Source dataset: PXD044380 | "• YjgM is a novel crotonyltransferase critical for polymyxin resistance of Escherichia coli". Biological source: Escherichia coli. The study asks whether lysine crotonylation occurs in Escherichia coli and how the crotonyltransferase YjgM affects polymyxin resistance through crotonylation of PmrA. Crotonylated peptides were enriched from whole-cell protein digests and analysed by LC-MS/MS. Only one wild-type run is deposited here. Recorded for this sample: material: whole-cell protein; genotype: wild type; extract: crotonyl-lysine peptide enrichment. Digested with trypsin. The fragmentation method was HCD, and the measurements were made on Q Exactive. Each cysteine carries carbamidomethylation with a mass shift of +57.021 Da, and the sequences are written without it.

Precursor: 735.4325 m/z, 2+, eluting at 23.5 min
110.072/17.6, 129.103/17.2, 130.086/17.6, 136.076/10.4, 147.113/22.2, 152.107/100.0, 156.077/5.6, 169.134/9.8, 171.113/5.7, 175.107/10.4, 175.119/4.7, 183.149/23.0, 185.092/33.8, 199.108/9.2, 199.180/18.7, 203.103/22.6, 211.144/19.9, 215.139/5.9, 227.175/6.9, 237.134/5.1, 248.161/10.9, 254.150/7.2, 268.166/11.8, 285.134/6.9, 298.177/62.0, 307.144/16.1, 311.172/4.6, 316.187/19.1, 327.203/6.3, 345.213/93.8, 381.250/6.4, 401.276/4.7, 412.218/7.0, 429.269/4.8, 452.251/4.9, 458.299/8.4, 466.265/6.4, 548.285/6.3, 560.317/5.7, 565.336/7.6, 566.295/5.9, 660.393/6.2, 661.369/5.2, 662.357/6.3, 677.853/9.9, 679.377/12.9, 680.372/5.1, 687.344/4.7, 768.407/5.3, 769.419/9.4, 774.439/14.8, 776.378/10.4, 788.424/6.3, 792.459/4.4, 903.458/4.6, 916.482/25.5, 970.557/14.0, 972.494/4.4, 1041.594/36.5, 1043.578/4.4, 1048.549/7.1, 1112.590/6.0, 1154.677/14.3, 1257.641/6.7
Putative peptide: TTLIAK[Crotonyl]NTTIPTK
Conf.: fairly confident, 90%
Close rivals: none in contention
Calculated mass: 1468.8501 Da
Share of listed intensity explained: 61%
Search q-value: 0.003
Taxon: Escherichia coli
Observed mass: 1468.850 Da
Peptide ends: one end was not made by the enzyme
Order not shown by the fragments: none
What each peak is:
- y3, 345.213
- b3-H2O, 298.177
- y9, 1041.594
- b2-H2O, 185.092
- int IP-CO, 183.149
- b2, 203.103
- y1, 147.113
- int IP, 211.144
- b3, 316.187
- int LI-CO, 199.180
- y1-NH3, 130.086
- y1-H2O, 129.103
- y7, 774.439
- y10, 1154.677
- y8, 970.557
- int AK[Crotonyl], 268.166
- y2, 248.161
- a2, 175.107
- int PT, 199.108
- y4, 458.299
- int K[Crotonyl]NT, 412.218
- int LI, 227.175
- int IAK[Crotonyl], 381.250
- y3-H2O, 327.203
- y6, 660.393
- int TL, 215.139
- int PT-CO, 171.113
- b4, 429.269
- a4, 401.276
- int K[Crotonyl]N, 311.172
- b7-H2O, 792.459